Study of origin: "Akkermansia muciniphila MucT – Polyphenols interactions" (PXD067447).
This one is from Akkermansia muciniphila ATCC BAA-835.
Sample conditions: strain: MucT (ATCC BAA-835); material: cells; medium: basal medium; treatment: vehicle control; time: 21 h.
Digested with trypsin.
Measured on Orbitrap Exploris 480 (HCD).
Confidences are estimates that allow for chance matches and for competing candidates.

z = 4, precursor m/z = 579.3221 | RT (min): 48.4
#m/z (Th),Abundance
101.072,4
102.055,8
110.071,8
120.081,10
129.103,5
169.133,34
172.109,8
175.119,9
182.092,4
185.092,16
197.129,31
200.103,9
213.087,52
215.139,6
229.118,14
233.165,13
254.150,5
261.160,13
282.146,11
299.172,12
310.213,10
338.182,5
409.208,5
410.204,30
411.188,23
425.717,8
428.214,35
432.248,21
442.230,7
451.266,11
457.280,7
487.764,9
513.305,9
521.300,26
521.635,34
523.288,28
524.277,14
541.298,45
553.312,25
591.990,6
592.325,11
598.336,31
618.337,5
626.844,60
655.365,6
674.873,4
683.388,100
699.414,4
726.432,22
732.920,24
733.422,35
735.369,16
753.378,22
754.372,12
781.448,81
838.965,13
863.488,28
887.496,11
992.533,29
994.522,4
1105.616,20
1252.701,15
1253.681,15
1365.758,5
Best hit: QAVEIPDPVIFLEHKFLYR
Estimated probability: 0.99
Modified residues: none
Molecular formula: C111H168N26O28
Calculated mass: 2313.2521 Da
Explained intensity: 93%
Measured neutral mass: 2313.259 Da
Order taken from the database: Q1-A2
Assigned peaks: 683.388: y10++ | 781.448: y12++ | 626.844: y9++ | 213.087: PD internal | 541.298: b5 | 428.214: b4 | 733.422: y11++ iso1 | 521.635: y12+++ iso1 | 169.133: PV-CO internal | 598.336: y4 | 197.129: PV internal | 410.204: b4-H2O | 992.533: y7 | 863.488: y6 | 523.288: b5-H2O | 521.300: y12+++ | 553.312: y8++ | 732.920: y11++ | 411.188: b4-NH3 | 726.432: y5 | 753.378: b7 | 432.248: y6++ | 1105.616: y8 | 735.369: b7-H2O | 185.092: PD-CO internal | 524.277: b5-NH3 | 229.118: VE internal | 261.160: IF internal | 233.165: IF-CO internal | 838.965: y13++ | 299.172: b3 | 282.146: b3-NH3 | 592.325: y14+++ iso1 | 451.266: y3 | 887.496: y14++ | 310.213: PVI internal | 120.081: imm. F | 513.305: a5 | 175.119: y1 | 487.764: y7-H2O++ | 200.103: b2 | 102.055: imm. E | 110.071: imm. H | 172.109: a2 | 457.280: PVIF internal | 591.990: y14+++ | 1365.758: y10 | 409.208: PDPV internal | 618.337: y9-NH3++ | 338.182: y2 | 674.873: y10-NH3++ | 101.072: a1 | 182.092: b2-H2O